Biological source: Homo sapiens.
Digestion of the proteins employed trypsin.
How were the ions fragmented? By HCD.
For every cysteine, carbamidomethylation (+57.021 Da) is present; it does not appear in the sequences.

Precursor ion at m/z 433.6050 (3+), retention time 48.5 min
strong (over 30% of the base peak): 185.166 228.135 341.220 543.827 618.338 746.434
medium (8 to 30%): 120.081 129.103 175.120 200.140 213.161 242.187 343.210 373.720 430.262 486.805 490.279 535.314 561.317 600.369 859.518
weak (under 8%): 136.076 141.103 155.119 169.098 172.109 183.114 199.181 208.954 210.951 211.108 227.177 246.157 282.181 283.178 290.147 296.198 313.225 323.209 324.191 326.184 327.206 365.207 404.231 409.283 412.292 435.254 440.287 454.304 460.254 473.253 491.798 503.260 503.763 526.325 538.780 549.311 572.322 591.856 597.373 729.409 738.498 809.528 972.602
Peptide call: VLNLLKGAFPAR [99%]
Formula: C61H103N17O14
Calculated mass: 1297.7870 Da
Cleavages seen: 11 of 11
Precursor neutral mass: 1297.793 Da
Matched peaks:
120.081 imm F
141.103 int(PA-28)
169.098 int(PA)
172.109 y3^2+
175.120 y1
185.166 a2
199.181 int(LL-28)
200.140 int(LN-28)
213.161 b2
227.177 int(LL)
228.135 int(LN)
242.187 int(LK)
246.157 y2
326.184 y3-17
327.206 b3
341.220 int(LNL)
343.210 y3
365.207 y7-17^2+
373.720 y7^2+
404.231 int(KGAF)
412.292 a4
430.262 y8^2+
440.287 b4
454.304 int(LNLL)
473.253 y4-17
486.805 y9^2+
490.279 y4
535.314 y10-17^2+
543.827 y10^2+
561.317 y5
591.856 y11-17^2+
600.369 y11^2+
618.338 y6
729.409 y7-17
746.434 y7
809.528 b8
859.518 y8
972.602 y9